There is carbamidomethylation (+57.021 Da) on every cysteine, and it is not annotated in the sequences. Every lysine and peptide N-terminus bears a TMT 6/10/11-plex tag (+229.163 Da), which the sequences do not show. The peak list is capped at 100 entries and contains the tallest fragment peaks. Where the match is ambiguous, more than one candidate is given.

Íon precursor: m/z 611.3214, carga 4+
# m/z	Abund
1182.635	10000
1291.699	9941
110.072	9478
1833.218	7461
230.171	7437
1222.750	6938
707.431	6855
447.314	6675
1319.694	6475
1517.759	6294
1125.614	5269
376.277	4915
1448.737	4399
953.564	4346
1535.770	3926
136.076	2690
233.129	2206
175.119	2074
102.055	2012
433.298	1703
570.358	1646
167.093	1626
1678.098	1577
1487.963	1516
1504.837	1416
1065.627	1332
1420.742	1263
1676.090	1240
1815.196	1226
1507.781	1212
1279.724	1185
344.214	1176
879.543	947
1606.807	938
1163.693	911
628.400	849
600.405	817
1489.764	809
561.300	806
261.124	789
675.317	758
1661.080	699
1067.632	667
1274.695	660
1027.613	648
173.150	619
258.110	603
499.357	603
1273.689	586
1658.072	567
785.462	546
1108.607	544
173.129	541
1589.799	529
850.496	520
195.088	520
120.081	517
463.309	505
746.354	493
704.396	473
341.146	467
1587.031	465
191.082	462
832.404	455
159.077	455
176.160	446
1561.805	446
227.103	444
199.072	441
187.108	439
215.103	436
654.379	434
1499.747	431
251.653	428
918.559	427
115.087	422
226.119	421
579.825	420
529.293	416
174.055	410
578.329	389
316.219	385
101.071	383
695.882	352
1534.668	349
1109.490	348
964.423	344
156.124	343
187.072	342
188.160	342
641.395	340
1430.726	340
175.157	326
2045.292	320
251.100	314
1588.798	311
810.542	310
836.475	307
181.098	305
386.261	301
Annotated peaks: y(1) +K (376.277); y(2) +A (447.314); y(4) +PY (707.431); y(5) +E (836.475); b(2) +LR (499.357); b(3) +E (628.400); b(6) +PLD (953.564); b(8) +GD (1125.614); b(9) +G (1182.635); b(10) +H (1319.694); b(11) +E (1448.737); b(12) +S (1535.770); b(13) +A (1606.807); b(11)-H2O (1430.726); b(12)-H2O (1517.759); b(13)-H2O (1588.798); a(3) (600.405); a(10) (1291.699); a(11) (1420.742); a(12) (1507.781); SA internal (159.077); GH-CO internal (167.093); GH internal (195.088); EP internal (227.103); PY-CO internal (233.129); PY internal (261.124); imm E (102.055); imm H (110.072); imm Y (136.076); tag ion (230.171); b(13)-H2O isotope (1589.799)
Top hit: LREPLDGDGHESAEPYAK
Assignment confidence: high, 99%
PTMs: only the fixed ones
Chemical formula: C101[13C]8H170N26[15N]2O35
Share of listed intensity explained: 64%
Cleavages seen: 12 of 17
Neutral mass: 2441.256 Da
Residues whose order the peaks leave open: L1-R2, P4-D6, G7-D8, P15-Y16

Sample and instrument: The sample material stems from Homo sapiens. Sample conditions: strain: iPSC line with NKX2-1 GFP and SFTPC tdTomato reporters; material: iPSC-derived alveolar epithelial type 2 cells; genotype: doxycycline-inducible KRAS G12D in AAVS1; extract: whole proteome; tmt mix: doxycycline vs vehicle. Digest: trypsin. Instrument for these spectra: Q Exactive HF-X. Multiply charged fragments may be listed at their singly charged m/z, since the data were charge-deconvoluted.